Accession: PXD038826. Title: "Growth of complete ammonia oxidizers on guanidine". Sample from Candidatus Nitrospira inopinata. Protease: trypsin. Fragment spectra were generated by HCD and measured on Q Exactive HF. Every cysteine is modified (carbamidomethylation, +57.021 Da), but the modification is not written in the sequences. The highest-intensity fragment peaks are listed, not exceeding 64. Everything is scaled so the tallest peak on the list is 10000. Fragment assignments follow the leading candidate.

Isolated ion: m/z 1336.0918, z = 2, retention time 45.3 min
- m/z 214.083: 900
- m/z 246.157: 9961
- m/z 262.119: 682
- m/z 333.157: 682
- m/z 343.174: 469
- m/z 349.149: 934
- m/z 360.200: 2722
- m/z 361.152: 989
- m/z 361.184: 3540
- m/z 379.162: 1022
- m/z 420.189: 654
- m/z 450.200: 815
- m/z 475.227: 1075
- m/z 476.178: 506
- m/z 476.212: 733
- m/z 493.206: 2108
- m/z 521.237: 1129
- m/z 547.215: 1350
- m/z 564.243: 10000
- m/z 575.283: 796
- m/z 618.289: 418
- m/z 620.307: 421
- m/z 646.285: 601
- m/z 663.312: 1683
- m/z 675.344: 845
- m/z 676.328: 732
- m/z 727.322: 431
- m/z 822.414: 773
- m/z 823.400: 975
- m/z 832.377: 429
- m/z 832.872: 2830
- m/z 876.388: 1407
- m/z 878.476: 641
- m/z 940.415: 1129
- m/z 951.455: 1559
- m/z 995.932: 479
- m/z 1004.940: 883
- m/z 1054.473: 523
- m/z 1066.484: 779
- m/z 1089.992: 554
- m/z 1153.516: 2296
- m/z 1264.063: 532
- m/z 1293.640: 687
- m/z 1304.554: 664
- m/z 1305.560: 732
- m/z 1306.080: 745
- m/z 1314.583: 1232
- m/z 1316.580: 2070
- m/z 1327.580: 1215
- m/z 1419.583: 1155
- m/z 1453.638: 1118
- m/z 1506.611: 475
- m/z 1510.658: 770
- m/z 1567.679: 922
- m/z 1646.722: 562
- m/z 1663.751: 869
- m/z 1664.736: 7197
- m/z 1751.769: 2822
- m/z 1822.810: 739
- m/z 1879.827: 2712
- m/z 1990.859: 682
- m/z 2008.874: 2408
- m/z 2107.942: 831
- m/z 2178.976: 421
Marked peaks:
246.157	y2
360.200	y3
475.227	y4
675.344	y6
822.414	y7
951.455	y8
1663.751	y15
832.377	y15++
450.200	b4
521.237	b5
620.307	b6
343.174	y3-NH3
1646.722	y15-NH3
1327.580	precursor-NH3++
333.157	FNA internal
349.149	SFN internal
420.189	SFNA internal
Possible identities:
1. TSFNAVE[+43.9898]GASPGGHYSNEFTVDNAR | 35%